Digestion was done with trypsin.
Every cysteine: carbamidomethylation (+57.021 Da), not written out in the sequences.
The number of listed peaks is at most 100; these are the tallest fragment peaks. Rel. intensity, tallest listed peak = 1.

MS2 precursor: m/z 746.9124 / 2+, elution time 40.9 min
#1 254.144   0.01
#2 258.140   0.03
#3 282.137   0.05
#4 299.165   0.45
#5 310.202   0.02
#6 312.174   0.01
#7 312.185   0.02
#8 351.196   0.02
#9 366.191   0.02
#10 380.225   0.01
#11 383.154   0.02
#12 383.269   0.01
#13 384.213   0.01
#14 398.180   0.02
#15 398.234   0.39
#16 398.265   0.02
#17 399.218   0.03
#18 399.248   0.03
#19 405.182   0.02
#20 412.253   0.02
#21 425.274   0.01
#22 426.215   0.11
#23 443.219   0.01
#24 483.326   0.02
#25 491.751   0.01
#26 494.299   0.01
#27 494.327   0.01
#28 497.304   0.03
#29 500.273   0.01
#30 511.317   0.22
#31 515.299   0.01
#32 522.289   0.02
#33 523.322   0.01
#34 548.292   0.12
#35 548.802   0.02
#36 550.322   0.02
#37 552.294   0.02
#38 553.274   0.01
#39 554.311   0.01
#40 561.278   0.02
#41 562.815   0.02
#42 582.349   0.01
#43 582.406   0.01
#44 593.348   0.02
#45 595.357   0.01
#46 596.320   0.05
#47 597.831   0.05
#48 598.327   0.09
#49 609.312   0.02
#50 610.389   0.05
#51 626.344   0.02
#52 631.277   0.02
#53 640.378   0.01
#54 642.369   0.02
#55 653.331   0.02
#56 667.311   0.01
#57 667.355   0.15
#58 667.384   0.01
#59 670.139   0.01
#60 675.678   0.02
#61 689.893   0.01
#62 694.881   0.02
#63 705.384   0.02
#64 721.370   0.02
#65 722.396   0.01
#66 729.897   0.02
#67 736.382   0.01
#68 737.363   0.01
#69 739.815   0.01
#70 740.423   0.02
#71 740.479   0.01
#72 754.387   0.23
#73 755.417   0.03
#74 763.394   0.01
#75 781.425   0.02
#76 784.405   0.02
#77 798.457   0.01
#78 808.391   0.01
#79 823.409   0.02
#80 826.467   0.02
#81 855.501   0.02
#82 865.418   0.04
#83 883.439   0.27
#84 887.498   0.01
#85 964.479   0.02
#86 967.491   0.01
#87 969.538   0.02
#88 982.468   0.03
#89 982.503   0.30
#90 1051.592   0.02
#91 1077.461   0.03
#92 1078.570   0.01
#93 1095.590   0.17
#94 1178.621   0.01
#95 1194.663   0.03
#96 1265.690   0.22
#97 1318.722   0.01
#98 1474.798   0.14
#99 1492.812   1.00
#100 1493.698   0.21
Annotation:
299.17: b3
312.17: y2
380.23: b4-H2O
398.23: b4
426.22: y3
483.33: a5
491.75: y9++
494.30: b5-NH3
511.32: b5
548.29: y10++
596.32: y5
597.83: y11++
610.39: b6
667.36: y6
689.89: y13++
722.40: b7-NH3
736.38: y7-H2O
737.36: y7-NH3
754.39: y7
826.47: b8
865.42: y8-H2O
883.44: y8
964.48: y9-H2O
982.50: y9
1078.57: y10-NH3
1095.59: y10
1194.66: y11
1265.69: y12
1318.72: b13
1492.81: precursor
Assignment: NLAVIVESAAVNHR (confidence 99%)
PTMs: none
Calculated mass: 1491.8158 Da
Mass error: -3.7 ppm
Share of listed intensity explained: 71%
Cleavages seen: 12 of 13
Measured neutral mass: 1491.810 Da